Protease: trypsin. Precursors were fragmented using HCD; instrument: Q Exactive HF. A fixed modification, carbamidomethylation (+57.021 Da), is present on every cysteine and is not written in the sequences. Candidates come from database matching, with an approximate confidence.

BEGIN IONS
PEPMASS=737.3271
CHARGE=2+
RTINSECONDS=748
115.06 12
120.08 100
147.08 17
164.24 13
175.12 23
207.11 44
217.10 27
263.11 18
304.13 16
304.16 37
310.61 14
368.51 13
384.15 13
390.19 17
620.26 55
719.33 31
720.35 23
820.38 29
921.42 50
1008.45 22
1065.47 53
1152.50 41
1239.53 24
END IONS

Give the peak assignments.
y1 +R 175.12, y2 +E 304.16, y5 +SND 620.26, y6 +V 719.33, y7 +T 820.38, y8 +T 921.42, y9 +S 1008.45, y10 +G 1065.47, y11 +S 1152.50, y12 +S 1239.53, b2-H2O 217.10, b3-H2O 304.13, a2 207.11, imm. F 120.08

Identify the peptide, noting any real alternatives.
FSSSGSTTVSNDER
Probability correct: 99%

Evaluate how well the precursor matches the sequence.
The theoretical value, m/z 737.3262, yields a relative error of +1.2 ppm.

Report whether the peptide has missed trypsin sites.
No missed cleavages.